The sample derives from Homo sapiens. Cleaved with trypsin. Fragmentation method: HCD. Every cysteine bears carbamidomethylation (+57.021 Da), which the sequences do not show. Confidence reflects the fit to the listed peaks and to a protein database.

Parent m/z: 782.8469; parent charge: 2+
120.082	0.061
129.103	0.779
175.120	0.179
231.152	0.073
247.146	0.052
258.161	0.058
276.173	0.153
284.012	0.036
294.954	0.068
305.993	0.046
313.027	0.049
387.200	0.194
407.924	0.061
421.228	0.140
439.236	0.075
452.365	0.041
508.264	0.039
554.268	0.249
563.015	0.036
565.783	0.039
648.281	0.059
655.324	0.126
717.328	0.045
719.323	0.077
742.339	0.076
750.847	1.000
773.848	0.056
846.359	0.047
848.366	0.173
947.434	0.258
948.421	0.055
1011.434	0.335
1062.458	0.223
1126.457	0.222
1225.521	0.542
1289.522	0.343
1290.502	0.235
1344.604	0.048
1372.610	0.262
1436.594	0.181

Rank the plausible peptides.
* KFYDYEANM(ox)PDR, 0.99

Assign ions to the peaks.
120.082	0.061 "Imm-F"
129.103	0.779 "?"
175.120	0.179 "y1"
231.152	0.073 "?"
247.146	0.052 "?"
258.161	0.058 "b2-H2O"
276.173	0.153 "b2"
284.012	0.036 "?"
294.954	0.068 "?"
305.993	0.046 "?"
313.027	0.049 "?"
387.200	0.194 "y3"
407.924	0.061 "?"
421.228	0.140 "b3-H2O"
439.236	0.075 "b3"
452.365	0.041 "?"
508.264	0.039 "?"
554.268	0.249 "b4"
563.015	0.036 "?"
565.783	0.039 "?"
648.281	0.059 "y5"
655.324	0.126 "y6-CH4SO"
717.328	0.045 "b5"
719.323	0.077 "y6"
742.339	0.076 "?"
750.847	1.000 "parent-CH4SO(2+)"
773.848	0.056 "parent-H2O(2+)"
846.359	0.047 "b6"
848.366	0.173 "y7"
947.434	0.258 "y8-CH4SO"
948.421	0.055 "?"
1011.434	0.335 "y8"
1062.458	0.223 "y9-CH4SO"
1126.457	0.222 "y9"
1225.521	0.542 "y10-CH4SO"
1289.522	0.343 "y10"
1290.502	0.235 "?"
1344.604	0.048 "?"
1372.610	0.262 "?"
1436.594	0.181 "y11"

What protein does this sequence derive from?
Uncharacterized protein NKAPD1 (NKAPD1, Q6ZUT1), residues 96 to 107.

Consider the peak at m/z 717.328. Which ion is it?
Assignment for m/z 717.328: b5, i.e. the first 5 residues (KFYDY), charge 1+.

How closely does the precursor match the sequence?
Error in ppm: +8.2 (calculated m/z 782.8405).